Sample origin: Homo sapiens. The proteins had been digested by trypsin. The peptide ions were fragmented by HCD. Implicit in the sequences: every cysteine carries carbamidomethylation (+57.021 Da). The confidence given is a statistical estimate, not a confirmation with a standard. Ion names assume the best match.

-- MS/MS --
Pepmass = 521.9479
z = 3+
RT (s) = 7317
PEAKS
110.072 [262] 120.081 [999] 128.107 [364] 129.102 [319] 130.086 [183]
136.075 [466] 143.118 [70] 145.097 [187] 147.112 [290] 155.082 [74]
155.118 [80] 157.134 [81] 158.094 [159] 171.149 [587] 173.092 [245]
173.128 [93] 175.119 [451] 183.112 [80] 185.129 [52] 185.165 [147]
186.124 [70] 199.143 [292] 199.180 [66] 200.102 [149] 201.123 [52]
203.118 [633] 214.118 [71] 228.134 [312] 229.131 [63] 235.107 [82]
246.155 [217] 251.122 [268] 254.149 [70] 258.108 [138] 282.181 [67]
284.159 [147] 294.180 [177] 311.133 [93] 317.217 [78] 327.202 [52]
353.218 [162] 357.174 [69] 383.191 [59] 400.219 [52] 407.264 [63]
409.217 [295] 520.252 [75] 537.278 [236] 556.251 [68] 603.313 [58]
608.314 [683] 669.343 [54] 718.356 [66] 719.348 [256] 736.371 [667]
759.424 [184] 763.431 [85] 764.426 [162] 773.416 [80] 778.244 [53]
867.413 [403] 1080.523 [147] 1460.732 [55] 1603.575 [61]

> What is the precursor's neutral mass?
Take the m/z, subtract 1.00728, multiply what remains by 3, and you get 1562.822 Da.

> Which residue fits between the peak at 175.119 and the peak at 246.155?
The peaks are 71.036 apart, matching alanine (A) with residue mass 71.037.

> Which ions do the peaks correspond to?
  175.119 y(1)
  246.155 y(2)
  409.217 y(3)
  537.278 y(4)
  608.314 y(5)
  736.371 y(6)
  867.413 y(7)
  1080.523 y(9)
  199.143 b(2)
  158.094 y(1)-NH3
  229.131 y(2)-NH3
  520.252 y(4)-NH3
  719.348 y(6)-NH3
  282.181 b(3)-H2O
  353.218 b(4)-H2O
  171.149 a(2)
  145.097 internal TA-CO
  155.082 internal TA-H2O
  157.134 internal AL-CO
  173.092 internal TA
  173.128 internal VT-CO
  183.112 internal VT-H2O
  185.129 internal AL
  186.124 internal NV-CO
  200.102 internal QA
  201.123 internal VT
  214.118 internal NV
  228.134 internal LN
  235.107 internal YA
  327.202 internal LNV
  400.219 internal TALN
  136.075 imm Y

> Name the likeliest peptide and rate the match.
VVTALNVMQAQYAR
Confidence: 99%
Could also be: n/a